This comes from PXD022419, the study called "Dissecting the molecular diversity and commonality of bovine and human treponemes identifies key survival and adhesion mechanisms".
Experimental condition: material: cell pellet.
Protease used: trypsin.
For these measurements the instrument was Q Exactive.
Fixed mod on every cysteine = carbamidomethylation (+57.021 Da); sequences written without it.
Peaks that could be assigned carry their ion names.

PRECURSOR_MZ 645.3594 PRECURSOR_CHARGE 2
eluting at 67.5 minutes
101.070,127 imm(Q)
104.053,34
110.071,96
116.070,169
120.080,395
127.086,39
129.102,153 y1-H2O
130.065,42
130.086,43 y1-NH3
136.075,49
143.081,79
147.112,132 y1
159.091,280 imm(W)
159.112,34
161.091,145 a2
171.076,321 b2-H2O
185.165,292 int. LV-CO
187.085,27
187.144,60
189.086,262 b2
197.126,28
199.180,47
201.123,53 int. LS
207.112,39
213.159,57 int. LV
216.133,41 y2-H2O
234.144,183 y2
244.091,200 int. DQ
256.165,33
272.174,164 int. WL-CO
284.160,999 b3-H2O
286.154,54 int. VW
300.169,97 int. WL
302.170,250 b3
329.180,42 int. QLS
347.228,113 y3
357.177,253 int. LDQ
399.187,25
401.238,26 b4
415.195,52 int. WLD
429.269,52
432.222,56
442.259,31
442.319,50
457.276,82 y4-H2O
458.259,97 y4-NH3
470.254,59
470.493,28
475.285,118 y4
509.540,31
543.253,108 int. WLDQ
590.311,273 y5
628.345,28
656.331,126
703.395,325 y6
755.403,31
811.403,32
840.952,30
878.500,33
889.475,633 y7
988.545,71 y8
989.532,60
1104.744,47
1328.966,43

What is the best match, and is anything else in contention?
STLVWLDQLSK 99%